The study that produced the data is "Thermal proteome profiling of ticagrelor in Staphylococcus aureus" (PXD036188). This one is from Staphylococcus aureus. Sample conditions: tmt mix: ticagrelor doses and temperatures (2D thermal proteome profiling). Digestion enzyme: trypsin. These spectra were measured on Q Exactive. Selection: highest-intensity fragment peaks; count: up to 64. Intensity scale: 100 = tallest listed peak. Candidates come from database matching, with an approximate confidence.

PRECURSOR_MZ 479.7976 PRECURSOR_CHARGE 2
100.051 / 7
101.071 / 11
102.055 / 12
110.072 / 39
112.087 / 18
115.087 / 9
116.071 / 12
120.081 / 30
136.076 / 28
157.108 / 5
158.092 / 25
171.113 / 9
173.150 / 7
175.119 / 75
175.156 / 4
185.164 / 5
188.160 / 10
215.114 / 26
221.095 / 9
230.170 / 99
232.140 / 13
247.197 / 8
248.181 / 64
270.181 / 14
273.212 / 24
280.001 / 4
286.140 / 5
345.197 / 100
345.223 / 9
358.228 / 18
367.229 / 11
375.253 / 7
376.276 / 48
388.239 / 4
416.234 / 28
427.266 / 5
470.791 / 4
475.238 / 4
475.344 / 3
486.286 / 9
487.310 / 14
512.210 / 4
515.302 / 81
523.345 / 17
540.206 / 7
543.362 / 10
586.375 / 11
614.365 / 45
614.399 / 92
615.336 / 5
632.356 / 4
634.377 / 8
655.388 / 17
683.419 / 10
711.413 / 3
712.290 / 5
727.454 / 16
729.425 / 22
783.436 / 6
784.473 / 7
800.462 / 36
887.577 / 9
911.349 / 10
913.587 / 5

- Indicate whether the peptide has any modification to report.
  Yes, it has a TMT 6/10/11-plex tag on the N-terminus and deamidation on N1.

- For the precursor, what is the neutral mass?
  From (m/z − 1.00728) × 2 we get 957.581 Da.

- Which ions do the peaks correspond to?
  imm R-17 112.087, y1-18 157.108, y1-17 158.092, int(AV) 171.113, y1 175.119, y2-17 215.114, tag ion 230.170, y2 232.140, int(AVV) 270.181, b1 345.197, y3 345.223, a2 388.239, b2 416.234, y4-17 427.266, parent-18(2+) 470.791, a3 487.310, b3 515.302, y5 543.362, a4 586.375, b4 614.365, y6 614.399, b5 727.454, b6 784.473

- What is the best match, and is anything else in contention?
  [+229.1629]-N[+0.9840]AVVIGR
Confidence: 0.99

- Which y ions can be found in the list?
  y1, y2, y3, y5 and y6.